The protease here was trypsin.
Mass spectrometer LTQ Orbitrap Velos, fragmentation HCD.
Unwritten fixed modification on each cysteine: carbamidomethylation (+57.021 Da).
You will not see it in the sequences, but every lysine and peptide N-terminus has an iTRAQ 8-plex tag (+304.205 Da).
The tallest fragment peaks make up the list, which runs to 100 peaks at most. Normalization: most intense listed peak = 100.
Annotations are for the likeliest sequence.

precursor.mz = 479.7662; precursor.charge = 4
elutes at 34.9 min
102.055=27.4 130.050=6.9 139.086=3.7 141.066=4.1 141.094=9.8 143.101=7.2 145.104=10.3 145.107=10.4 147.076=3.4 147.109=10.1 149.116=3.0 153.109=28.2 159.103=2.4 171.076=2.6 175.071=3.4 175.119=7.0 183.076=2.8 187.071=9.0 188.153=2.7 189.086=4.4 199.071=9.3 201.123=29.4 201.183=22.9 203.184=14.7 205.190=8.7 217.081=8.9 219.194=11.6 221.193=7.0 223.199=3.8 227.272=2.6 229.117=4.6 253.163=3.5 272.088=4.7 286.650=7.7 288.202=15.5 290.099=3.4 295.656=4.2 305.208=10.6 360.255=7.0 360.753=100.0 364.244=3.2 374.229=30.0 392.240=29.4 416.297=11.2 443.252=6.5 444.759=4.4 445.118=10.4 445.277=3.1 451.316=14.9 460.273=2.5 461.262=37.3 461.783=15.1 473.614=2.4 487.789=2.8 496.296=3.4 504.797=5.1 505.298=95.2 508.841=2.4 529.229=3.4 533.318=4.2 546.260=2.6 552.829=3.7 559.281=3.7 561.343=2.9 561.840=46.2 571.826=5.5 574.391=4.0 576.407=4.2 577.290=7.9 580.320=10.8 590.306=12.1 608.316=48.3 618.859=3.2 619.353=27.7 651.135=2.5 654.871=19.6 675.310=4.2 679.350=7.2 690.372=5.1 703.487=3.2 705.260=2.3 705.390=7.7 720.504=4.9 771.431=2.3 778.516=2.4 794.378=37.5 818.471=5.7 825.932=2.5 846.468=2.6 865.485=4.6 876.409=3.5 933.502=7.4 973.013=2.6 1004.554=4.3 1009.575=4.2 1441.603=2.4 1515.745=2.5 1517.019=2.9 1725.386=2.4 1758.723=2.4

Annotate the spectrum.
451.316 (y(1)), 720.504 (y(3)), 360.753 (y(3)^2), 461.783 (y(5)^2), 1009.575 (y(6)), 505.298 (y(6)^2), 561.840 (y(7)^2), 619.353 (y(8)^2), 654.871 (y(9)^2), 392.240 (b(1)), 608.316 (b(3)), 679.350 (b(4)), 794.378 (b(5)), 496.296 (y(6)-H2O^2), 552.829 (y(7)-H2O^2), 461.262 (b(2)-H2O), 590.306 (b(3)-H2O), 364.244 (a(1)), 580.320 (a(3)), 147.076 (SS-CO internal), 175.071 (SS internal), 187.071 (AD internal), 189.086 (SE-CO internal), 199.071 (SE-H2O internal), 201.123 (IS internal), 217.081 (SE internal), 229.117 (DI internal), 272.088 (SSD-H2O internal), 290.099 (SSD internal), 102.055 (imm(E)), 305.208 (tag ion)

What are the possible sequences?
* SSEADISSDLRK: high, 99%

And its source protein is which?
Histone PARylation factor 1 (Hpf1, A0A8I6AFC5, Rattus norvegicus), residues 28 to 39 (shared; other genes: 1).

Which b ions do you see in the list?
b1, b3, b4 and b5.

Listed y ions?
y1, y3, y5, y6, y7, y8 and y9.

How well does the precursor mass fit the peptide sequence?
The theoretical value, m/z 479.7691, yields a relative error of -6.0 ppm.